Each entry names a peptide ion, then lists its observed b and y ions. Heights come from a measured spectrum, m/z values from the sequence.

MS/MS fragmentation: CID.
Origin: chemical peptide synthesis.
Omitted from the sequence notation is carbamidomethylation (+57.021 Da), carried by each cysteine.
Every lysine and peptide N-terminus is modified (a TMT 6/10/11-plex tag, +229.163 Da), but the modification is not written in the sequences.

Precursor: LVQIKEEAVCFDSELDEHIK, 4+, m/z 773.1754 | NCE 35
313.713  16% "y3++"
343.254  13% "b1"
376.276  80% "y1"
378.234  16% "y4++"
400.554  1% "y8+++"
435.748  7% "y5++"
442.323  6% "b2"
487.919  3% "y10+++"
489.360  67% "y2"
492.290  14% "y6++"
520.865  11% "b5++"
541.263  1% "y11+++"
556.811  7% "y7++"
570.381  9% "b3"
574.285  3% "y12+++"
585.387  16% "b6++"
597.964  3% "y13+++"
600.327  41% "y8++"
626.419  33% "y3"
640.979  6% "y14+++"
649.908  26% "b7++"
657.841  4% "y9++"
683.465  17% "b4"
685.426  53% "b8++"
731.375  10% "y10++"
734.961  49% "b9++"
755.461  61% "y4"
803.079  19% "y16+++"
811.390  13% "y11++"
814.976  19% "b10++"
840.773  7% "y17+++"
860.924  11% "y12++"
867.781  100% "b18+++"
870.488  23% "y5"
883.460  6% "y18+++"
888.510  9% "b11++"
896.443  17% "y13++"
905.475  51% "b19+++"
916.482  21% "y19+++"
946.024  89% "b12++"
960.964  6% "y14++"
983.572  7% "y6"
989.540  19% "b13++"
1025.485  4% "y15++"
1040.723  6% "b5"
1054.061  63% "b14++"
1110.603  17% "b15++"
1112.615  4% "y7"
1168.116  83% "b16++"
1169.766  6% "b6"
1199.647  3% "y8"
1204.114  4% "y16++"
1232.638  79% "b17++"
1298.808  3% "b7"
1314.674  3% "y9"
1369.846  4% "b8"
1468.914  3% "b9"

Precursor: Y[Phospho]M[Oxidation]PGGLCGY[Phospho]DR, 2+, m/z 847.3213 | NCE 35
290.146  3% "y2"
375.617  1% "y5++"
432.160  1% "y6++"
473.200  58% "b1"
533.176  11% "y3"
537.707  3% "y9++"
590.197  44% "y4"
611.225  5% "y10++"
620.235  74% "b2"
717.288  10% "b3"
750.228  34% "y5"
774.310  33% "b4"
831.331  38% "b5"
863.312  13% "y6"
920.333  47% "y7"
944.415  46% "b6"
977.355  14% "y8"
1074.407  100% "y9"
1104.446  17% "b7"
1161.467  10% "b8"
1221.443  11% "y10"
1404.497  10% "b9"
1519.524  33% "b10"

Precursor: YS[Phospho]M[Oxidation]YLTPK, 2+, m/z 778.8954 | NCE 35
376.276  22% "y1"
393.234  12% "b1"
473.328  100% "y2"
560.232  9% "b2"
574.376  28% "y3"
582.782  2% "y7++"
687.460  17% "y4"
707.267  30% "b3"
850.524  14% "y5"
870.331  10% "b4"
983.415  22% "b5"
997.559  22% "y6"
1084.462  7% "b6"
1164.557  3% "y7"
1181.515  3% "b7"